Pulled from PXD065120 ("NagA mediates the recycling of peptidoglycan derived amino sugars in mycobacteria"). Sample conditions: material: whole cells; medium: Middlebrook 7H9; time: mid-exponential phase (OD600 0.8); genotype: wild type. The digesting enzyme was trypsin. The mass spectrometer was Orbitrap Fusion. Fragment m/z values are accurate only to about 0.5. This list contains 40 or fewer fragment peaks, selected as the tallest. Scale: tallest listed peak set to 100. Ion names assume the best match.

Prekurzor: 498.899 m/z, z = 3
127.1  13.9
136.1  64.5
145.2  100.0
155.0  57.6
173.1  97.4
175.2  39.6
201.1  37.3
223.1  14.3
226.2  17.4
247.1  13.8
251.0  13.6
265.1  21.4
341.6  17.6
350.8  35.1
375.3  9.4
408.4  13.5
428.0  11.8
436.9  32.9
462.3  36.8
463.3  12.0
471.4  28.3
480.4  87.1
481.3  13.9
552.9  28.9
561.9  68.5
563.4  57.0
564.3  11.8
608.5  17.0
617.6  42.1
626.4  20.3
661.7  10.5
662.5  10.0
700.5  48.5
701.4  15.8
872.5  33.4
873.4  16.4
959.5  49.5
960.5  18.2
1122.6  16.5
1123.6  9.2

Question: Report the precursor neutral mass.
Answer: 1493.675 Da = 3 × (m/z − 1.00728).

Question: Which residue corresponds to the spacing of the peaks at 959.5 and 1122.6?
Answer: The spacing comes out at 163.1. That corresponds to tyrosine (Y), residue mass 163.1.

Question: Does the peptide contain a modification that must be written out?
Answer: None.

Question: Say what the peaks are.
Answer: 145.2 [a2], 173.1 [b2], 480.4 [y9^2], 561.9 [y10^2], 136.1 [imm(Y)], 563.4 [y5], 959.5 [y9], 700.5 [y6], 175.2 [y1], 462.3 [y4], 350.8 [y6^2], 872.5 [y8], 436.9 [y8^2], 552.9 [y10-18^2], 471.4 [y9-18^2], 626.4 [y11^2], 960.5 [y9 M+1], 226.2 [b3-18], 1122.6 [y10], 873.4 [y8 M+1], 701.4 [y6 M+1], 408.4 [y7^2], 463.3 [y4 M+1], 564.3 [y5 M+1], 661.7 [y12^2], 375.3 [y3], 1123.6 [y10 M+1]

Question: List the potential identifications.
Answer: ATAEYSGDHTSSIR (confidence 0.99)

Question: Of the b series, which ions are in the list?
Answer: b2.

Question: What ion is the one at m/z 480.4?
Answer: The peak at m/z 480.4 is assigned to y9^2, which represents the last 9 residues (SGDHTSSIR), charge 2+.

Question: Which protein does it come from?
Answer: Betaine-aldehyde dehydrogenase (MSMEI_1625, I7FYK1), residues 127 to 140 (shared; other genes: 1).